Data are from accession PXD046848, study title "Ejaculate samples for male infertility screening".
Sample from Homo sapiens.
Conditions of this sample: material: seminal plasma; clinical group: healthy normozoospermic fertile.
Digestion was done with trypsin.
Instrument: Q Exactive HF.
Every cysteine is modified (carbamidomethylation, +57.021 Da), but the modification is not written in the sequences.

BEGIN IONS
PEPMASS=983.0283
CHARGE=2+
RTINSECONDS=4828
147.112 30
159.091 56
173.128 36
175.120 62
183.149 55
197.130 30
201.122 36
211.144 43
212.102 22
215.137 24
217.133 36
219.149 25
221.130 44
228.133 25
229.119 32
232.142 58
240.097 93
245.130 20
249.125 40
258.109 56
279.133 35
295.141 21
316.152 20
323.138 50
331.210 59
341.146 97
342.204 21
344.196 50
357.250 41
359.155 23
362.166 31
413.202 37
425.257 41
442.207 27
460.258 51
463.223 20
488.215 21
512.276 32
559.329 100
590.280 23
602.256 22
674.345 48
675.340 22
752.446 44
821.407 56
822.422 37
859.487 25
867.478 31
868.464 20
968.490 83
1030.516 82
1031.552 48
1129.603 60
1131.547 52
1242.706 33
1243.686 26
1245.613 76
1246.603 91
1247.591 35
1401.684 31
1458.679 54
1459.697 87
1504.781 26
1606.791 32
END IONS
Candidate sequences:
- ITFVDFLVYDVLDLHR (0.99)
Mods: none | Molecular formula: C94H141N21O25 | Calculated monoisotopic mass: 1964.0407 Da | Error: +0.7 ppm | Matched intensity: 18% | Bond coverage: 9 of 15 | From protein: Glutathione S-transferase Mu 1 (GSTM1, P09488) | Protein positions: 153-168
Peaks accounted for: 175.120 -> y1, 425.257 -> y3, 752.446 -> y6, 867.478 -> y7, 1030.516 -> y8, 1129.603 -> y9, 1242.706 -> y10, 1504.781 -> y12, 215.137 -> b2, 197.130 -> b2-H2O, 344.196 -> b3-H2O
Probable second peptide in the scan: EQTFGGVNYFFDVEVGR, 2+, precursor 982.46. Ions: 232.142 -> y2, 258.109 -> b2, 331.210 -> y3, 359.155 -> b3, 674.345 -> y6, 968.490 -> y8, 1131.547 -> y9, 1401.684 -> y12